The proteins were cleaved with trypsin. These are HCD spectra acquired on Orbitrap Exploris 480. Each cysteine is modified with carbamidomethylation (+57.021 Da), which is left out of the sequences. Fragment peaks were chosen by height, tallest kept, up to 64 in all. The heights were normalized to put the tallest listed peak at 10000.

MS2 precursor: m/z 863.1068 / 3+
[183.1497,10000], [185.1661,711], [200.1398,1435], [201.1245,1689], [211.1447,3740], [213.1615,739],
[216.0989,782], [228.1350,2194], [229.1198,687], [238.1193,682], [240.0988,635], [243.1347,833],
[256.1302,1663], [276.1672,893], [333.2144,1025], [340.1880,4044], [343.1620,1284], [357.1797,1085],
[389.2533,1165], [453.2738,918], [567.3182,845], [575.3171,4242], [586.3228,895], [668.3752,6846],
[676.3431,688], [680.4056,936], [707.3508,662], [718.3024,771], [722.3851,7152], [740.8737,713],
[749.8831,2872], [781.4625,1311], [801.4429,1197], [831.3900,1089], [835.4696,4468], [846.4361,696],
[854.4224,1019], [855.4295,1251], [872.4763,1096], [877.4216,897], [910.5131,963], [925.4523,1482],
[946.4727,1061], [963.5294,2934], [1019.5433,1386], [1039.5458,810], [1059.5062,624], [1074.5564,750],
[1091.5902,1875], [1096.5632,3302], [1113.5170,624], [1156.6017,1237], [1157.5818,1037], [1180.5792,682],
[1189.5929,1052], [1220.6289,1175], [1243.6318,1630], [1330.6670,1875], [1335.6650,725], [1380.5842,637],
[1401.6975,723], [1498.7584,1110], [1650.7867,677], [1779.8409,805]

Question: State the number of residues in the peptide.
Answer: It has 22 residues.

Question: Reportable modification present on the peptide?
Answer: No modifications to list.

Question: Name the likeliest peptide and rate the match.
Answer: PIEINLKENSNDEQQLFGELTR
Conf.: 99%

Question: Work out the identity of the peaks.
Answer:
m/z 183.1497: a2+
m/z 200.1398: internal IN-CO
m/z 211.1447: b2+
m/z 228.1350: internal IN
m/z 243.1347: internal IE
m/z 276.1672: y2+
m/z 340.1880: b3+
m/z 357.1797: internal EIN
m/z 389.2533: y3+
m/z 453.2738: b4+
m/z 567.3182: b5+
m/z 575.3171: y5+
m/z 680.4056: b6+
m/z 722.3851: y6+
m/z 835.4696: y7+
m/z 963.5294: y8+
m/z 1059.5062: y18-NH3++
m/z 1074.5564: y9-NH3+
m/z 1091.5902: y9+
m/z 1180.5792: y20-NH3++
m/z 1220.6289: y10+
m/z 1335.6650: y11+
m/z 1650.7867: y14+
m/z 1779.8409: y15+

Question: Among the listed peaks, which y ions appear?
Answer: y2, y3, y5, y6, y7, y8, y9, y10, y11, y14 and y15.

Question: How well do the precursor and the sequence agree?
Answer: Calculated m/z: 863.1048; error: +2.3 ppm.

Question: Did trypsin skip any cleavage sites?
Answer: missed=1; after K7.

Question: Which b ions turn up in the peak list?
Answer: b2, b3, b4, b5 and b6.